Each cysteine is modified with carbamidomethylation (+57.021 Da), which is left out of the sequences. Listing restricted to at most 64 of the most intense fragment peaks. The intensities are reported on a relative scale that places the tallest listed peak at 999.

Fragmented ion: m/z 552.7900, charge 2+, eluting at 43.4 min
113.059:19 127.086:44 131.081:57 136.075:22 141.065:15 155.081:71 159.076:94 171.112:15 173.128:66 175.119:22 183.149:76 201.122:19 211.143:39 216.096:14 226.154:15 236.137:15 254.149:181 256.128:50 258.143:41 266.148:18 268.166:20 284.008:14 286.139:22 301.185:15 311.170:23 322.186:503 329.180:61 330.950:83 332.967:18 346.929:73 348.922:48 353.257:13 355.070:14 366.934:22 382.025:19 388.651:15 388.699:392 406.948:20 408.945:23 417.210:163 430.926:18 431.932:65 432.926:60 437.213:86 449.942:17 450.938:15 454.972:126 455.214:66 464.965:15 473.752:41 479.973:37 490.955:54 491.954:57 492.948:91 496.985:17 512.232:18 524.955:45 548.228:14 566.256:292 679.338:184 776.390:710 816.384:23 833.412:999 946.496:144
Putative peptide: ASLGPIEDFR, probable, 90%
Species: Homo sapiens
Precursor neutral mass: 1103.565 Da
Ion assignments: 127.086 -> internal GP-28, 131.081 -> a2, 141.065 -> b2-18, 155.081 -> internal GP, 159.076 -> b2, 171.112 -> internal LG, 173.128 -> internal SL-28, 175.119 -> y1, 183.149 -> internal PI-28, 201.122 -> internal SL, 211.143 -> internal PI, 254.149 -> b3-18, 258.143 -> internal SLG, 268.166 -> internal LGP, 301.185 -> a4, 311.170 -> b4-18, 322.186 -> y2, 329.180 -> b4, 388.699 -> y6^2+, 417.210 -> y7^2+, 437.213 -> y3, 455.214 -> internal PIED, 473.752 -> y8^2+, 566.256 -> y4, 679.338 -> y5, 776.390 -> y6, 816.384 -> y7-17, 833.412 -> y7, 946.496 -> y8

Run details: Organism: Homo sapiens. The protease used was trypsin. Spectra were acquired by HCD fragmentation.